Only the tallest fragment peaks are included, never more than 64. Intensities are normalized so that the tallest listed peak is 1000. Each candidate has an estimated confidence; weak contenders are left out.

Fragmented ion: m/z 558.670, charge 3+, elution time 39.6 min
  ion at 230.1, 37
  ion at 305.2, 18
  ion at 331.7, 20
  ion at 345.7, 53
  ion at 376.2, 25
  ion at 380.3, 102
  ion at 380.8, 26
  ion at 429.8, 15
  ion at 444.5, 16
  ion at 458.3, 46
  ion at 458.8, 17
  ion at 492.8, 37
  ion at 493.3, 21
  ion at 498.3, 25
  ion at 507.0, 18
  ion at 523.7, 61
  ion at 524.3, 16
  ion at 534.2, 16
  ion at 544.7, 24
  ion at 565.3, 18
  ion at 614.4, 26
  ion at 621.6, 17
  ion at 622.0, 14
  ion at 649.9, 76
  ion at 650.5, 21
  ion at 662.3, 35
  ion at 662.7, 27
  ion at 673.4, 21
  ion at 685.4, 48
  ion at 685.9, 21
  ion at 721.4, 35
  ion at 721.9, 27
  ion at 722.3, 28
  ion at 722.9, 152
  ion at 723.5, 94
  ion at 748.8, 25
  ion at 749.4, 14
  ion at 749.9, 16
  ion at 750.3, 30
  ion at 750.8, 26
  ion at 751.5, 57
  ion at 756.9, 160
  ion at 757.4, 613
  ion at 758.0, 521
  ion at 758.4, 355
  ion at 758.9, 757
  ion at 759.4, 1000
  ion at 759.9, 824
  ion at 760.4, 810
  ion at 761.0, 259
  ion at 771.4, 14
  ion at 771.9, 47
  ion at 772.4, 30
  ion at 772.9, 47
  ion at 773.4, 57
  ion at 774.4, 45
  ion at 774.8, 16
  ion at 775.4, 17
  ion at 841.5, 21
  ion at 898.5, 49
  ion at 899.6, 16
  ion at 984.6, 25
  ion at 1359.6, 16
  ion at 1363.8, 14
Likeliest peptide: [+304.2071]-AASRPAGPPGGK[+304.2071] [0.99]
Formula: C61[13C]14H126N18[15N]4O20
Monoisotopic mass: 1672.9870 Da
Share of listed intensity explained: 21%
Cleavages seen: 5 of 11
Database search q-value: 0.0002
Source protein: Ribonuclease E (KY5_2715c, A0A291Q8D8)
Species: Streptomyces formicae
Precursor neutral mass: 1672.988 Da
Order taken from the database: S3-R4, P5-G7, P9-K12
Peak labels:
  ion at 230.1, 37 <?>
  ion at 305.2, 18 <?>
  ion at 331.7, 20 <y4++>
  ion at 345.7, 53 <?>
  ion at 376.2, 25 <b1>
  ion at 380.3, 102 <y5++>
  ion at 380.8, 26 <?>
  ion at 429.8, 15 <?>
  ion at 444.5, 16 <?>
  ion at 458.3, 46 <b7++>
  ion at 458.8, 17 <?>
  ion at 492.8, 37 <y8++>
  ion at 493.3, 21 <?>
  ion at 498.3, 25 <?>
  ion at 507.0, 18 <?>
  ion at 523.7, 61 <?>
  ion at 524.3, 16 <?>
  ion at 534.2, 16 <?>
  ion at 544.7, 24 <?>
  ion at 565.3, 18 <?>
  ion at 614.4, 26 <y10++>
  ion at 621.6, 17 <?>
  ion at 622.0, 14 <?>
  ion at 649.9, 76 <y11++>
  ion at 650.5, 21 <?>
  ion at 662.3, 35 <y4>
  ion at 662.7, 27 <?>
  ion at 673.4, 21 <b4-NH3>
  ion at 685.4, 48 <?>
  ion at 685.9, 21 <?>
  ion at 721.4, 35 <?>
  ion at 721.9, 27 <?>
  ion at 722.3, 28 <?>
  ion at 722.9, 152 <?>
  ion at 723.5, 94 <?>
  ion at 748.8, 25 <?>
  ion at 749.4, 14 <?>
  ion at 749.9, 16 <?>
  ion at 750.3, 30 <?>
  ion at 750.8, 26 <?>
  ion at 751.5, 57 <?>
  ion at 756.9, 160 <?>
  ion at 757.4, 613 <?>
  ion at 758.0, 521 <?>
  ion at 758.4, 355 <?>
  ion at 758.9, 757 <?>
  ion at 759.4, 1000 <y5>
  ion at 759.9, 824 <?>
  ion at 760.4, 810 <?>
  ion at 761.0, 259 <?>
  ion at 771.4, 14 <?>
  ion at 771.9, 47 <?>
  ion at 772.4, 30 <?>
  ion at 772.9, 47 <?>
  ion at 773.4, 57 <?>
  ion at 774.4, 45 <?>
  ion at 774.8, 16 <?>
  ion at 775.4, 17 <?>
  ion at 841.5, 21 <b6-NH3>
  ion at 898.5, 49 <b7-NH3>
  ion at 899.6, 16 <b7-NH3 isotope>
  ion at 984.6, 25 <y8>
  ion at 1359.6, 16 <?>
  ion at 1363.8, 14 <?>

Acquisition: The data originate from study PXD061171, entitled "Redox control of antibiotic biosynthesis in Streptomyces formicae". The sample was obtained from Streptomyces formicae. Sample details: material: whole-cell biomass; medium: SFM agar; time: 5 days growth. Protein digestion was performed with trypsin. Data were collected with CID fragmentation on Orbitrap Eclipse. Fragment tolerance: 0.5 m/z.